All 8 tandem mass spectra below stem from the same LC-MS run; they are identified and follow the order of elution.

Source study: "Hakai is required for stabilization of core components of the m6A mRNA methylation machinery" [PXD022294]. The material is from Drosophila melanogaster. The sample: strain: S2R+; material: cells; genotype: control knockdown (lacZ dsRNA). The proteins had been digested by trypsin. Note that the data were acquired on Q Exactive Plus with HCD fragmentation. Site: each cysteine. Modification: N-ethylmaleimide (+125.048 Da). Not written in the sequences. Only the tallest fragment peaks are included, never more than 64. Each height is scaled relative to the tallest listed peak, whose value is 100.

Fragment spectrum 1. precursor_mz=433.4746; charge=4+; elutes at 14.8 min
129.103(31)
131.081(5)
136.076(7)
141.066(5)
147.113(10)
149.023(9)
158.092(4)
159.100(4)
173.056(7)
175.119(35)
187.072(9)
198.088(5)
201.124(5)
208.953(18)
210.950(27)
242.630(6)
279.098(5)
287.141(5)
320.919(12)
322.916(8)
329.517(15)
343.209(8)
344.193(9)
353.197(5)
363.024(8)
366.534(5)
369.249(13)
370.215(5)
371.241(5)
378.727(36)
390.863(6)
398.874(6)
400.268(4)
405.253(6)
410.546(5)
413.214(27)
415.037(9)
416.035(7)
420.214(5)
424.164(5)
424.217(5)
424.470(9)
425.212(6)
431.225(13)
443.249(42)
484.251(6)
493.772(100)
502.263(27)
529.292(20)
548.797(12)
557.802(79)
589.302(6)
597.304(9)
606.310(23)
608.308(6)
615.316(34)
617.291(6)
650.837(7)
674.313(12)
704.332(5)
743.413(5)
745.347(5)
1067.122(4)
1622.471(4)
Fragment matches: y1-NH3 158.09 | internal DG 173.06 | y1 175.12 | internal AD 187.07 | b6-H2O^2+ 242.63 | y8^3+ 329.52 | y5^2+ 343.21 | b4 344.19 | y9^3+ 353.20 | y6-NH3^2+ 370.22 | y6^2+ 378.73 | y3 400.27 | y11^3+ 410.55 | b5-H2O 413.21 | b5 431.23 | y7^2+ 443.25 | b6-H2O 484.25 | y8^2+ 493.77 | b6 502.26 | y9^2+ 529.29 | y10-H2O^2+ 548.80 | y10^2+ 557.80 | y11-H2O^2+ 606.31 | y11^2+ 615.32 | b7 617.29 | y12^2+ 650.84 | b8 674.31 | b9 745.35
Best candidate: KGSASADGATEAERPKR, probability 99%
Mods: none | Calculated mass: 1729.8707 Da | Precursor error: -0.8 ppm | Bond coverage: 11 of 16

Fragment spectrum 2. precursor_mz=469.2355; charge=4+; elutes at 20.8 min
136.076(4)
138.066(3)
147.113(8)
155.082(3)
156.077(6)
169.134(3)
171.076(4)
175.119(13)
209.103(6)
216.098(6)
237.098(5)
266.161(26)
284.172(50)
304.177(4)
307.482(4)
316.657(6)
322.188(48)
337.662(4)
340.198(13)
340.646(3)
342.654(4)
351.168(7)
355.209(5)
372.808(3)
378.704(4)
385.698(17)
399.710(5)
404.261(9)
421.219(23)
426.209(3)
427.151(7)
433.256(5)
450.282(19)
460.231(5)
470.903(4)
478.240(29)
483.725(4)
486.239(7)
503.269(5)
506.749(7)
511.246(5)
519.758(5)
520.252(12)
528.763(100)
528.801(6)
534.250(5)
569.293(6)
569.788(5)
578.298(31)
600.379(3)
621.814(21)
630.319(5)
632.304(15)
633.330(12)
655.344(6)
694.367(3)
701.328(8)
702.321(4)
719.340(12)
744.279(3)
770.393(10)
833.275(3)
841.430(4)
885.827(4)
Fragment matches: y1 175.12 | internal AH 209.10 | internal TN 216.10 | b5^2+ 316.66 | b6-H2O^2+ 351.17 | y6^2+ 385.70 | y3 404.26 | y7^2+ 421.22 | b8^2+ 460.23 | y8^2+ 478.24 | b4-NH3 486.24 | b4 503.27 | y9-H2O^2+ 519.76 | y9-NH3^2+ 520.25 | y9^2+ 528.76 | y10-H2O^2+ 569.29 | y10-NH3^2+ 569.79 | y10^2+ 578.30 | y11^2+ 621.81 | b5 632.30 | y5 633.33 | b6-CH4SO 655.34 | b6-H2O 701.33 | b6-NH3 702.32 | b6 719.34 | y6 770.39 | y7 841.43
Best candidate: KM(ox)LNESVTNAHNDKTR, probability 99%
Mods: oxidation on M2 | Calculated mass: 1872.9112 Da | Precursor error: +0.9 ppm | Bond coverage: 10 of 15

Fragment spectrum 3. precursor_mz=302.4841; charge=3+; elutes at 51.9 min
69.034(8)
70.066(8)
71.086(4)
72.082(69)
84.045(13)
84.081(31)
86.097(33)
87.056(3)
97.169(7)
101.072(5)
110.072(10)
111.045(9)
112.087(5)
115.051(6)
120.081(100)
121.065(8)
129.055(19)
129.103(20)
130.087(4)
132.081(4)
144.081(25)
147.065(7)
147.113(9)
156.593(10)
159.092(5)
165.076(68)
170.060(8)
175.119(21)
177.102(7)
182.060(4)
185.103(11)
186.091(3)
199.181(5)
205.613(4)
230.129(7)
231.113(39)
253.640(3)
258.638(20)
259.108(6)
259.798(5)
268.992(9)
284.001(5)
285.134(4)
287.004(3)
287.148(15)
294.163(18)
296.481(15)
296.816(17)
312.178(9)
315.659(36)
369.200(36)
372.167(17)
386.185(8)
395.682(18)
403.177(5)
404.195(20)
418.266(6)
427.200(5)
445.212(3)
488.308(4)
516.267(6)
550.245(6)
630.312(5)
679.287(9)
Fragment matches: immonium Q-NH3 84.05 | a1 101.07 | immonium H 110.07 | immonium R-NH3 112.09 | immonium F 120.08 | y2^2+ 156.59 | y1 175.12 | y3^2+ 185.10 | y4^2+ 258.64 | b2-NH3 259.11 | y7^3+ 259.80 | y5^2+ 287.15 | precursor-H2O^3+ 296.48 | precursor-H2O^3+ isotope 296.82 | y2 312.18 | y6^2+ 315.66 | y3 369.20 | b4-H2O 372.17 | y4 516.27 | y6 630.31
Best candidate: QFGGFGHR, probability 99%
Mods: none | Calculated mass: 904.4304 Da | Precursor error: +0.1 ppm | Bond coverage: 7 of 7

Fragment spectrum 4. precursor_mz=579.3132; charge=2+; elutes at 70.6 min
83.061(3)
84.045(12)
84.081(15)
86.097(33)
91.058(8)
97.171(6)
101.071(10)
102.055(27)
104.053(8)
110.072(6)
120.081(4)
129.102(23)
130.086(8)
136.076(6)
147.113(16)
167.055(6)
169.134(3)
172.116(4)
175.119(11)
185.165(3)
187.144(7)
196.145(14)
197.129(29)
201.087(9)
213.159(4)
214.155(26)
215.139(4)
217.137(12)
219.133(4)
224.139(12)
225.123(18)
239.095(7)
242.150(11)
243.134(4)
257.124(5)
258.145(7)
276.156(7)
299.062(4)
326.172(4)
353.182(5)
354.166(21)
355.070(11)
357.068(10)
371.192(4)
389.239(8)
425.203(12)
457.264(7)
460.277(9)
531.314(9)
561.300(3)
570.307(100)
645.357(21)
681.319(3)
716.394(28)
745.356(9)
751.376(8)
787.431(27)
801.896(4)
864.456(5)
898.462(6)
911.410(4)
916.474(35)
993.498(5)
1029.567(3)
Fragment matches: immonium E-H2O 84.05 | immonium K-NH3 84.08 | immonium L/I 86.10 | a1 101.07 | immonium E 102.06 | y1-H2O 129.10 | y1-NH3 130.09 | y1 147.11 | internal EA 201.09 | a2 214.16 | internal LE-CO 215.14 | b2-H2O 224.14 | b2-NH3 225.12 | b2 242.15 | internal LE 243.13 | internal AAN 257.12 | y2-H2O 258.15 | y2 276.16 | b3-H2O 353.18 | b3-NH3 354.17 | b3 371.19 | y3 389.24 | b4-NH3 425.20 | y4 460.28 | y5 531.31 | precursor-H2O^2+ 570.31 | y6 645.36 | b7-NH3 681.32 | y7 716.39 | b8-H2O 751.38 | y8 787.43 | b9-H2O 864.46 | y9-H2O 898.46 | y9 916.47 | b10-H2O 993.50 | y10 1029.57
Best candidate: QLEAANAALEK, probability 99%
Mods: none | Calculated mass: 1156.6088 Da | Precursor error: +2.6 ppm | Bond coverage: 10 of 10 | Organism: Drosophila melanogaster

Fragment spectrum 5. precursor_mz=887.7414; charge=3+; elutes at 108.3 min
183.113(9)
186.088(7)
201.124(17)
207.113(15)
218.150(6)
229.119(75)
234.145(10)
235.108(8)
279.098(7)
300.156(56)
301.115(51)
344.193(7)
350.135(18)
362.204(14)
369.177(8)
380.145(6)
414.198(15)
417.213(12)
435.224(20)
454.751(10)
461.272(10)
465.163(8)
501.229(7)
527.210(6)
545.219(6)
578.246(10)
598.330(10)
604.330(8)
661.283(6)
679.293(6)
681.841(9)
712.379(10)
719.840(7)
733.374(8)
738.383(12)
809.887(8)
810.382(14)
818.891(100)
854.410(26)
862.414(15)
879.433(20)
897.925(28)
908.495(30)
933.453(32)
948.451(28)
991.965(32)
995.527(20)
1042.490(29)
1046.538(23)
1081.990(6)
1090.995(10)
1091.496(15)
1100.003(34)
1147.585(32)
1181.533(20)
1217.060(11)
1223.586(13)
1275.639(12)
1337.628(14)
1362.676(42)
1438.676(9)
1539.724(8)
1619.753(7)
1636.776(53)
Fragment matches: a2 201.12 | internal AY-CO 207.11 | b2 229.12 | y2 234.15 | internal AY 235.11 | internal YD 279.10 | b3 300.16 | y3-H2O 344.19 | internal DAY 350.14 | y3 362.20 | internal YDT 380.15 | internal PTTN 414.20 | y8^2+ 454.75 | y4 461.27 | internal DAYD 465.16 | b5 578.25 | y5 598.33 | b6-H2O 661.28 | b6 679.29 | y6 712.38 | y12^2+ 719.84 | y14-H2O^2+ 809.89 | y14-NH3^2+ 810.38 | y14^2+ 818.89 | y15^2+ 854.41 | y16^2+ 897.93 | y8 908.50 | y17^2+ 948.45 | y18^2+ 991.97 | y9 995.53 | y19^2+ 1042.49 | y20-H2O^2+ 1091.00 | y20-NH3^2+ 1091.50 | y20^2+ 1100.00 | y21^2+ 1181.53 | y22^2+ 1217.06 | y10 1223.59 | y11 1337.63 | y12 1438.68 | y13 1539.72 | y14-NH3 1619.75 | y14 1636.78
Best candidate: LDAYDTSTSAPTTNCSPVNHVQSK, probability 99%
Mods: only the fixed ones | Calculated mass: 2660.2024 Da | Precursor error: -0.0 ppm | Bond coverage: 20 of 23 | Organism: Drosophila melanogaster

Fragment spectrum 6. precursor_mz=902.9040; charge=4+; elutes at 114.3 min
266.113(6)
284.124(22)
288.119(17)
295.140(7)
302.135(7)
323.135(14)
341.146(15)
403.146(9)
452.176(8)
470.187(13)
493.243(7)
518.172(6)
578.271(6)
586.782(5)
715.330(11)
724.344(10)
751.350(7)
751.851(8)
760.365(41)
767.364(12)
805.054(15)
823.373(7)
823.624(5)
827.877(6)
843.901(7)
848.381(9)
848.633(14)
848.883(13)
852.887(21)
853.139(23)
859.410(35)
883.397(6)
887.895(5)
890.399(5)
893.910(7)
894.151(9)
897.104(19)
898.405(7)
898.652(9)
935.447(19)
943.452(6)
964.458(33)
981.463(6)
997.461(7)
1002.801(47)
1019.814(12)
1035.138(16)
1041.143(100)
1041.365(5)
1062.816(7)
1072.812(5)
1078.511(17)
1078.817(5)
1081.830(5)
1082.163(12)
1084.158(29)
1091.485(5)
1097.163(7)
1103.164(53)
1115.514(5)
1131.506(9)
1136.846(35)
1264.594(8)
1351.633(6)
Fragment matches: b3-H2O 284.12 | internal TGE 288.12 | b3 302.14 | b4-H2O 341.15 | internal TGED 403.15 | b5-H2O 470.19 | y4 578.27 | y9^2+ 586.78 | y5 715.33 | y18^3+ 724.34 | y12^2+ 751.35 | y12^2+ isotope 751.85 | y19^3+ 767.36 | y20^3+ 805.05 | y29^4+ 852.89 | y29^4+ isotope 853.14 | y21^3+ 859.41 | y22^3+ 897.10 | precursor-H2O^4+ 898.41 | precursor-NH3^4+ 898.65 | y23^3+ 935.45 | y16^2+ 943.45 | y24^3+ 964.46 | y25^3+ 1002.80 | y26^3+ 1041.14 | y27^3+ 1084.16 | y28^3+ 1103.16 | y29^3+ 1136.85
Best candidate: EATGEDDSDLYLEEREAALAEEQSNKHQM(ox)QR, probability 99%
Mods: oxidation on M29 | Calculated mass: 3607.5969 Da | Precursor error: -2.8 ppm | Bond coverage: 17 of 30 | Organism: Drosophila melanogaster

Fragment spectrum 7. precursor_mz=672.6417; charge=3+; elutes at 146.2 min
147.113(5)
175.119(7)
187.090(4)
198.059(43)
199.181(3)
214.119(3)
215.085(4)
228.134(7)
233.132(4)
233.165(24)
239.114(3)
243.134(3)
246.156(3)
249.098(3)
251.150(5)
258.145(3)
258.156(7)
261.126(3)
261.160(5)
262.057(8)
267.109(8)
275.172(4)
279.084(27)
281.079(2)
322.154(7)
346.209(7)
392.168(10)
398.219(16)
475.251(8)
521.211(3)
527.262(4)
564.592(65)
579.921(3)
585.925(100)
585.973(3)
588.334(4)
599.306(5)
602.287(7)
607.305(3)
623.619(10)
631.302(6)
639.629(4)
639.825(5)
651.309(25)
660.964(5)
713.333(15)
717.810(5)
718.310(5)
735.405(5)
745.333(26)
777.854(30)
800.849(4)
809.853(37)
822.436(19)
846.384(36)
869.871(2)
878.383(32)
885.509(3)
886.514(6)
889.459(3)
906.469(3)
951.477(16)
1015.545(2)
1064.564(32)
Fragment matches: y1 175.12 | a2 233.17 | y2-CH4SO 258.16 | b2 261.16 | y2 322.15 | b3 398.22 | b4 527.26 | y12^3+ 585.93 | y9-CH4SO^2+ 599.31 | y13^3+ 623.62 | y9^2+ 631.30 | precursor-CH4SO^3+ 651.31 | y10-CH4SO^2+ 713.33 | y10^2+ 745.33 | y11-CH4SO^2+ 777.85 | y11-H2O^2+ 800.85 | y11^2+ 809.85 | y12-CH4SO^2+ 846.38 | y12-NH3^2+ 869.87 | y12^2+ 878.38
Best candidate: FLHECPWERLEEM(ox)R, probability 90%
Mods: oxidation on M13 | Calculated mass: 2014.9030 Da | Precursor error: +0.2 ppm | Bond coverage: 7 of 13 | Organism: Drosophila melanogaster

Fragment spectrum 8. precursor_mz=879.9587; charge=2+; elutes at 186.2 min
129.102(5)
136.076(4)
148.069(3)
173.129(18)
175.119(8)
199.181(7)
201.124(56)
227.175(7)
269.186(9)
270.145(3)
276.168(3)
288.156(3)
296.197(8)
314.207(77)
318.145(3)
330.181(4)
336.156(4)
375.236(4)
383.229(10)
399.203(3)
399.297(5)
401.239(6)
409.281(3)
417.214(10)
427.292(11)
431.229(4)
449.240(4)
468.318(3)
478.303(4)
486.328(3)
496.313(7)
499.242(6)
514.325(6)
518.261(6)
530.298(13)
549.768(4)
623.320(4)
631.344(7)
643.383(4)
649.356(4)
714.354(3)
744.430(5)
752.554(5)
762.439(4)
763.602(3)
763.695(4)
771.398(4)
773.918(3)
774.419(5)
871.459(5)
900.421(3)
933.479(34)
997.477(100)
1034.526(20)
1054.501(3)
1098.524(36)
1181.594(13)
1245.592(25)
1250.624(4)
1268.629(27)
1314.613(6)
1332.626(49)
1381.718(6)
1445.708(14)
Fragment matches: immonium Y 136.08 | a2 173.13 | y1 175.12 | internal LL-CO 199.18 | b2 201.12 | internal LL 227.18 | y2 276.17 | b3-H2O 296.20 | b3 314.21 | internal SFT-H2O 318.15 | internal SFT 336.16 | y3 375.24 | a4 399.30 | b4-H2O 409.28 | b4 427.29 | internal LSFT 449.24 | a5 486.33 | b5-H2O 496.31 | y8^2+ 499.24 | b5 514.33 | y9^2+ 549.77 | y5 623.32 | b6-H2O 643.38 | y12-H2O^2+ 714.35 | b7-H2O 744.43 | b7 762.44 | y7 900.42 | y8-CH4SO 933.48 | y8 997.48 | y9-CH4SO 1034.53 | y9 1098.52 | y10-CH4SO 1181.59 | y10 1245.59 | y11-CH4SO 1268.63 | y11-H2O 1314.61 | y11 1332.63 | y12-CH4SO 1381.72 | y12 1445.71
Best candidate: SLLLSFTPNYTM(ox)VTR, probability 99%
Mods: oxidation on M12 | Calculated mass: 1757.9022 Da | Precursor error: +0.4 ppm | Bond coverage: 11 of 14